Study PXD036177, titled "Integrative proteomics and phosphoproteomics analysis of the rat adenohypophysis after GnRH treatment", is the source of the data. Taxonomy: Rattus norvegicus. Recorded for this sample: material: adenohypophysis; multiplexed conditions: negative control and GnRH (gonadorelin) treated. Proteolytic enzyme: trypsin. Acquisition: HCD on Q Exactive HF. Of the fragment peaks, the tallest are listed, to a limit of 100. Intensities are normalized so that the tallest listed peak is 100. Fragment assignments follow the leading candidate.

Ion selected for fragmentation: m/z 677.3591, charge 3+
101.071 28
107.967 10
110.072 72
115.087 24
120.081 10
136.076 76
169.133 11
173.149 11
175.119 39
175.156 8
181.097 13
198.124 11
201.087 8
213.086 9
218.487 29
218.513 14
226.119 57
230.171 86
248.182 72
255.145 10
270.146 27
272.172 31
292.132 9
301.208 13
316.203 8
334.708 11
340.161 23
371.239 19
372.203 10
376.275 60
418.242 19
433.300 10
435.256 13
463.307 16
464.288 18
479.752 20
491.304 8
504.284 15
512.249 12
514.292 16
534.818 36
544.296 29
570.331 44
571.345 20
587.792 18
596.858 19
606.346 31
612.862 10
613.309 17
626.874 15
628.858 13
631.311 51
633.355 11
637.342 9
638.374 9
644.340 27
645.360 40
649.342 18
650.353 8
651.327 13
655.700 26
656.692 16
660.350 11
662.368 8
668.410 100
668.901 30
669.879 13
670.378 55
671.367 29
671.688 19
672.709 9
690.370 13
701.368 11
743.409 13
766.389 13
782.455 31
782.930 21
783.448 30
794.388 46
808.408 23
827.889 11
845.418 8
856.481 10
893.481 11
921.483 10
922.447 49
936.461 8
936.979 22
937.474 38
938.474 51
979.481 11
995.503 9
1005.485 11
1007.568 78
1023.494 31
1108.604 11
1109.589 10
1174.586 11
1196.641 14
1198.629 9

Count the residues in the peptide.
Number of residues: 16.

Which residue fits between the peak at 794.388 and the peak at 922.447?
The separation is 128.059, consistent with glutamine (Q) at residue mass 128.059.

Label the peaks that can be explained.
* 175.119 = y1 +R
* 272.172 = y2 +P
* 371.239 = y3 +V
* 668.410 = y6 +PSI
* 334.708 = y6++
* 782.455 = y7 +N
* 1007.568 = y9 +PQ
* 504.284 = y9++
* 1108.604 = y10 +T
* 301.208 = b1 +[+229.1629]-A
* 544.296 = b3 +QD
* 794.388 = b5 +SY
* 922.447 = b6 +Q
* 1023.494 = b7 +T
* 255.145 = y2-NH3
* 893.481 = y8-NH3
* 613.309 = b4-H2O
* 1005.485 = b7-H2O
* 766.389 = a5
* 995.503 = a7
* 340.161 = int(PQN)
* 101.071 = imm Q
* 136.076 = imm Y
* 230.171 = intact tag

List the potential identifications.
[+229.1629]-AQDSYQTPQNPSIVPR (confidence 99%)

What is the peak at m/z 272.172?
m/z 272.172 is labelled y2, which refers to the last 2 residues (PR), charge 1+.

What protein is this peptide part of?
Serine/threonine-protein kinase SMG1 (Smg1, A0A8I6GK52), residues 2231 to 2246.